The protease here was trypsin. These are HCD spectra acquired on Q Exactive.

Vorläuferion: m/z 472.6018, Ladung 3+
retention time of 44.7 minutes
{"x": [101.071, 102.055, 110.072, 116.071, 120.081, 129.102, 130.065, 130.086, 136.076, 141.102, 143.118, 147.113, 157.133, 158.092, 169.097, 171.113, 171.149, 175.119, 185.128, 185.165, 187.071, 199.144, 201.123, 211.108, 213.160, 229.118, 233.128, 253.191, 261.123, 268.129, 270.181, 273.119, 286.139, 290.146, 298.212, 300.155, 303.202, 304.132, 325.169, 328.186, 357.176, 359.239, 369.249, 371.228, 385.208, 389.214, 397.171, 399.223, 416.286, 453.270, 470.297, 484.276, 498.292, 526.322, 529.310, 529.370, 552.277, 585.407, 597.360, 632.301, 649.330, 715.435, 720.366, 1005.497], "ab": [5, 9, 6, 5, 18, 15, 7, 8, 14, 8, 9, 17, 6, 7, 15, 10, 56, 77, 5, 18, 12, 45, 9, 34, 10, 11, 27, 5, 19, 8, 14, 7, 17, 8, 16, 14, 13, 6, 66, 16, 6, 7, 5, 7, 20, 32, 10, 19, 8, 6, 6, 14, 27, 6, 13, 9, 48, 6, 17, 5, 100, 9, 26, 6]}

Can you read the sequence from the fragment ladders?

Precursor: m/z 472.6018; charge: 3+; neutral mass: 1414.784 Da.

y series, C-terminal residue first, counted from water plus a proton (19.018):
y1 175.119: +156.101 = R
y2 290.146: +115.027 = D
y3 389.214: +99.068 = V
y4 552.277: +163.063 = Y
y5 649.330: +97.053 = P
y6 720.366: +71.036 = A
y? 1005.497: +285.131 = a gap that fits E + R, or V + W (order open)
MH+ exceeds the last y ion by 410.29, corresponding to a gap (residues unknown)

b series read N-terminus first; origin at a proton (1.007):
b2 199.144: +198.137 = a mass that would fit V + V
b3 298.212: +99.068 = V
b5 526.322: +228.110 = a gap that fits D + L/I, or E + V, or M + P (order open)
b6 597.360: +71.038 = A

Between the cleavages of b 298.212 and y 1005.497, by the precursor mass: 113.09 = L/I
Between the cleavages of b 526.322 and y 1005.497, by the precursor mass: 115.02 = D
Between the cleavages of b 597.360 and y 720.366, by the precursor mass: 99.07 = V

Reading, N- to C-terminus: {198.137}VLDAVAPYVDR (unresolved stretches are given as masses). L = Leu or Ile.

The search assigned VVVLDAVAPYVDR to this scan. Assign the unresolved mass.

The gap of 198.137 is VV, calculated 198.137.
Total: 1414.782 Da calculated, 1414.784 Da from the precursor.

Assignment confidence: very strong, 99%
Labelled peaks: 175.119 = y1; 290.146 = y2; 389.214 = y3; 552.277 = y4; 649.330 = y5; 325.169 = y5(2+); 720.366 = y6; 1005.497 = y9; 199.144 = b2; 298.212 = b3; 526.322 = b5; 597.360 = b6; 158.092 = y1-NH3; 273.119 = y2-NH3; 268.129 = y4-NH3(2+); 632.301 = y5-NH3; 171.149 = a2; 141.102 = int(AP-CO); 143.118 = int(AV-CO); 169.097 = int(AP); 171.113 = int(AV); 185.165 = int(VL-CO); 187.071 = int(DA); 201.123 = int(LD-CO); 213.160 = int(VL); 229.118 = int(LD); 233.128 = int(PY-CO); 261.123 = int(PY); 286.139 = int(DAV); 300.155 = int(LDA); 328.186 = int(VLD); 357.176 = int(DAVA); 399.223 = int(VLDA); 136.076 = Y immonium